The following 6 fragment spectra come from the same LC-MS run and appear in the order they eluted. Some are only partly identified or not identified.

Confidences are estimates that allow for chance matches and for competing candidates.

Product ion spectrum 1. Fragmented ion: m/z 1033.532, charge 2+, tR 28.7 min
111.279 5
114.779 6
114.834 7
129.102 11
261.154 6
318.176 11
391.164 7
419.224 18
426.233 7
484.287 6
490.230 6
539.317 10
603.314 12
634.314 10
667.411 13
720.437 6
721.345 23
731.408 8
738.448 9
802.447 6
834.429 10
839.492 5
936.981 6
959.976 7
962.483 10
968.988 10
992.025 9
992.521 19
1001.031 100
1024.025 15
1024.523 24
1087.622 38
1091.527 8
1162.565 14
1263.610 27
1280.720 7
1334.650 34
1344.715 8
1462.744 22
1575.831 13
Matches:
1. KM(+15.99)DVLKATAEQISSQTGNK selected as M+1 - confident
Elemental formula: C85H149N25O32S
Cleavages seen: 16 of 18
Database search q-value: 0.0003
Observed mass: 2065.049 Da (M+1 peak)
Residues whose order the peaks leave open: M2-D3, S14-Q15
Fragment annotation: y2 at 261.154, y3 at 318.176, y4 at 419.224, y6 at 634.314, y7 at 721.345, y8 at 834.429, y9 at 962.483, y10 at 1091.527, y11 at 1162.565, y12 at 1263.610, y13 at 1334.650, y14 at 1462.744, y15 at 1575.831, y18^2 at 968.988, b3 at 391.164, b4 at 490.230, b5 at 603.314, b6 at 731.408, b7 at 802.447, b12 at 1344.715, b18^2 at 959.976, y1-H2O at 129.102, y18-CH4SO^2 at 936.981, b4-CH4SO at 426.233, b5-CH4SO at 539.317, b6-CH4SO at 667.411, b7-CH4SO at 738.448, b8-CH4SO at 839.492, b12-CH4SO at 1280.720, parent-CH4SO^2 at 1001.031, parent-H2O^2 at 1024.025, parent-NH3^2 at 1024.523

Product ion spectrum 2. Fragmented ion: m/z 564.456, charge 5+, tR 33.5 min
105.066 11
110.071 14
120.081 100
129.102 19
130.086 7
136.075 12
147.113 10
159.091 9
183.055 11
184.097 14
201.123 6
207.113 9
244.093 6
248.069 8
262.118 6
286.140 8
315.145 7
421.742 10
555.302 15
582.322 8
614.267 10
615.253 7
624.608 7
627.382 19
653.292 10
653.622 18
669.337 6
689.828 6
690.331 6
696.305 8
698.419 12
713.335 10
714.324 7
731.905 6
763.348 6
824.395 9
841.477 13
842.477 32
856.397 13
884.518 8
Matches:
1. WQQGNVFSC(+57.02)SVM(+15.99)HEALHN(+0.98)HYTQK - tentative
2. WQQGNVFSC(+57.02)SVM(+15.99)HEALHNHYTQ(+0.98)K - tentative
Observed mass: 2817.244 Da
Fragment annotation, taking the likeliest candidate: y1 at 147.113, y11^2 at 689.828, y12^2 at 763.348, y14^2 at 856.397, y15^3 at 624.608, y16^3 at 653.622, b2 at 315.145, b5 at 614.267, b6 at 713.335, y1-H2O at 129.102, y1-NH3 at 130.086, y14-CH4SO^2 at 824.395, b6-NH3 at 696.305, int(SC(+57.02)) at 248.069, immonium H at 110.071, immonium F at 120.081, immonium Y at 136.075, immonium W at 159.091, y11^2 13C at 690.331

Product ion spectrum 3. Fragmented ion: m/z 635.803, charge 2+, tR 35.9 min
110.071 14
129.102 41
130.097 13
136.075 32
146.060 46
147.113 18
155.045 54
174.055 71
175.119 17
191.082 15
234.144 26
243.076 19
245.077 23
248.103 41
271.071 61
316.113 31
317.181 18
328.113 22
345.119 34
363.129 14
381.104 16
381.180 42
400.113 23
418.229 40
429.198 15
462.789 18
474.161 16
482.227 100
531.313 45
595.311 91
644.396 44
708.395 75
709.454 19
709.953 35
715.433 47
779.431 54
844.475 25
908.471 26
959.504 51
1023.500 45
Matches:
1. GW(+3.99)DEALLTM(+15.99)SK - fairly confident
Elemental formula: C54H87N13O20S
Cleavages seen: 9 of 10
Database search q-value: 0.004
Observed mass: 1269.591 Da
Residues whose order the peaks leave open: G1-W2
Fragment annotation: y1 at 147.113, y2 at 234.144, y3 at 381.180, y4 at 482.227, y5 at 595.311, y6 at 708.395, y7 at 779.431, y8 at 908.471, y9 at 1023.500, b2 at 248.103, b3 at 363.129, y1-H2O at 129.102, y3-CH4SO at 317.181, y4-CH4SO at 418.229, y5-CH4SO at 531.313, y6-CH4SO at 644.396, y7-CH4SO at 715.433, y8-CH4SO at 844.475, y9-CH4SO at 959.504, b3-H2O at 345.119, b4-H2O at 474.161, int(DE) at 245.077, int(DEA) at 316.113, int(DEAL) at 429.198

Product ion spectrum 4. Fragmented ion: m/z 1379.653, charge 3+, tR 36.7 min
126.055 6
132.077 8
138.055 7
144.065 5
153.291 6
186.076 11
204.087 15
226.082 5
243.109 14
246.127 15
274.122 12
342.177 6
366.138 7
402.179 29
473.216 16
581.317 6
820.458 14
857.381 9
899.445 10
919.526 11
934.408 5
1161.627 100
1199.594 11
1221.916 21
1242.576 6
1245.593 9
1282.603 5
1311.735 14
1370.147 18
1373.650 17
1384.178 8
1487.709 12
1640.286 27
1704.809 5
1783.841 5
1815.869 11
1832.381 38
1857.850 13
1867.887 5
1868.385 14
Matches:
1. C(+57.02)LQAPGTEPGEQTPEGARELSPLQESSSPGGVKAEEEQR selected as M+1 - tentative
Observed mass: 4135.937 Da (M+1 peak)
Fragment annotation: y11 at 1199.594, y13 at 1373.650, y26^2 at 1384.178, y31^2 at 1640.286, y32^2 at 1704.809, y34^2 at 1783.841, y35^2 at 1832.381, y36^2 at 1867.887, y36^3 at 1245.593, b2 at 274.122, b3 at 402.179, b4 at 473.216, b8 at 857.381, a2 at 246.127, y36^2 13C at 1868.385

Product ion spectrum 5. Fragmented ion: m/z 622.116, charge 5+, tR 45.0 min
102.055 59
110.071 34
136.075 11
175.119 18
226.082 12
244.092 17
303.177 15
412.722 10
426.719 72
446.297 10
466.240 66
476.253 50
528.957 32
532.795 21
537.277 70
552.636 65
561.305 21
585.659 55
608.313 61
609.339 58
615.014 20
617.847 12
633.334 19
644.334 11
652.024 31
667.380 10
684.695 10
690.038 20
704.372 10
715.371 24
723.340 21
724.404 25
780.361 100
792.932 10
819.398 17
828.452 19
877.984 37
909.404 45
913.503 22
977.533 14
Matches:
1. RLSGTEAHVLGLVNHAVAQNEEGDAAYQR selected as M+1 - confident
Elemental formula: C131H209N43O45
Cleavages seen: 23 of 28
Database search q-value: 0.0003
Observed mass: 3105.544 Da (M+1 peak)
Residues whose order the peaks leave open: R1-E6
Fragment annotation: y1 at 175.119, y2 at 303.177, y3 at 466.240, y4 at 537.277, y5 at 608.313, y6 at 723.340, y7 at 780.361, y8 at 909.404, b6 at 644.334, b7 at 715.371, b8^2 at 426.719, b9^2 at 476.253, b10^2 at 532.795, b11^2 at 561.305, b12^2 at 617.847, b13^2 at 667.380, b14^2 at 724.404, b15^2 at 792.932, b15^3 at 528.957, b16^2 at 828.452, b16^3 at 552.636, b17^2 at 877.984, b17^3 at 585.659, b18^2 at 913.503, b18^3 at 609.339, b19^2 at 977.533, b19^3 at 652.024, b20^3 at 690.038, int(NE-H2O) at 226.082, int(NE) at 244.092, immonium E at 102.055, immonium H at 110.071, immonium Y at 136.075

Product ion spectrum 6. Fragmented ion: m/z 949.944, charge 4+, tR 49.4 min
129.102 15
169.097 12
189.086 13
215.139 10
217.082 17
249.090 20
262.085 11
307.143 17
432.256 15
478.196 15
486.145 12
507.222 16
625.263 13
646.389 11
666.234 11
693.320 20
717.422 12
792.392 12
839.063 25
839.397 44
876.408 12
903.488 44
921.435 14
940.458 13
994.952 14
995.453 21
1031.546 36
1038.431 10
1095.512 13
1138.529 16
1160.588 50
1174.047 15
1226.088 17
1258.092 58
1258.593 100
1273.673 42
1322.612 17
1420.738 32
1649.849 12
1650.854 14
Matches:
1. SEGDNYSATLLEPAASSLSPDHKNM(+15.99)EIEVSVAEC(+57.02)K selected as M+2 - fairly confident
Elemental formula: C158H252N42O62S2
Cleavages seen: 13 of 34
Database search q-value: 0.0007
Observed mass: 3795.747 Da (M+2 peak)
Residues whose order the peaks leave open: S1-E2, G3-Y6, S7-L10, P13-A14, S16-L18, S19-I27, S30-V31, A32-E33, C34-K35
Fragment annotation: y2 at 307.143, y4 at 507.222, y6 at 693.320, y7 at 792.392, y8 at 921.435, y17^2 at 994.952, y20^2 at 1138.529, y21^2 at 1174.047, y23^2 at 1258.092, y23^3 at 839.063, y24^2 at 1322.612, b2 at 217.082, b6 at 666.234, b10 at 1038.431, y1-H2O at 129.102, y23-CH4SO^2 at 1226.088, b5-NH3 at 486.145, a2 at 189.086, y23^3 13C at 839.397, y17^2 13C at 995.453, y23^2 13C at 1258.593

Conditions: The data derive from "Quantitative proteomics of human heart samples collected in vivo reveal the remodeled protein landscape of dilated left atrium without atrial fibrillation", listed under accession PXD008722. Sample: Homo sapiens. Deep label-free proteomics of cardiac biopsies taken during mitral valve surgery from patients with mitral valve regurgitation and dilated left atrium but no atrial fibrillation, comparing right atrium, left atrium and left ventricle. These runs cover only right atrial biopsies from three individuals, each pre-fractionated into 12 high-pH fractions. Sample conditions: material: right atrium biopsy; clinical group: mitral valve regurgitation; fraction: 9. Cleaved with trypsin. Instrument used: Q Exactive. Fragmentation used: HCD.